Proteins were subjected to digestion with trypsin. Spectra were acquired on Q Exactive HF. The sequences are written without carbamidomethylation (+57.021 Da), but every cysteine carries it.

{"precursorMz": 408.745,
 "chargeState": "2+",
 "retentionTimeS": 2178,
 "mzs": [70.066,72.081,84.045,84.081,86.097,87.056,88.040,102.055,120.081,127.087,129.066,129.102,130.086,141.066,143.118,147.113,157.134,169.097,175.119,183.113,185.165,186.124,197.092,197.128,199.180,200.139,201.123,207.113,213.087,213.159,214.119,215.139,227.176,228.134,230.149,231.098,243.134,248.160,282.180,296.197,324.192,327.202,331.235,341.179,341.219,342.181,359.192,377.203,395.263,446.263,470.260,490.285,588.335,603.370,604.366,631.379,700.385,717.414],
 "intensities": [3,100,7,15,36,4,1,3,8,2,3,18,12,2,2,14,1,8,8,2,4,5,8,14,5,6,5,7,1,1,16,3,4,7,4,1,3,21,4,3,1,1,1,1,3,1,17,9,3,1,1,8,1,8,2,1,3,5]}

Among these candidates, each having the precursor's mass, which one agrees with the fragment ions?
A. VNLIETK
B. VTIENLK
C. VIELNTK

The answer is A. b and y ion matches: 8 for A, 3 for B and 4 for C.

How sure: secure
Identified fragments: 72.081 = Imm-V; 84.045 = Imm-E-H2O; 84.081 = Imm-K-NH3; 86.097 = Imm-L/I; 87.056 = Imm-N; 102.055 = Imm-E; 129.102 = y1-H2O; 130.086 = y1-NH3; 147.113 = y1; 186.124 = a2; 197.092 = b2-NH3; 199.180 = int(LI-CO); 200.139 = int(NL-CO); 213.087 = int(ET-H2O); 214.119 = b2; 215.139 = int(IE-CO); 227.176 = int(LI); 228.134 = int(NL); 230.149 = y2-H2O; 231.098 = int(ET); 243.134 = int(IE); 248.160 = y2; 327.202 = b3; 341.219 = int(NLI); 359.192 = y3-H2O; 377.203 = y3; 470.260 = int(NLIE); 490.285 = y4; 603.370 = y5; 700.385 = y6-NH3; 717.414 = y6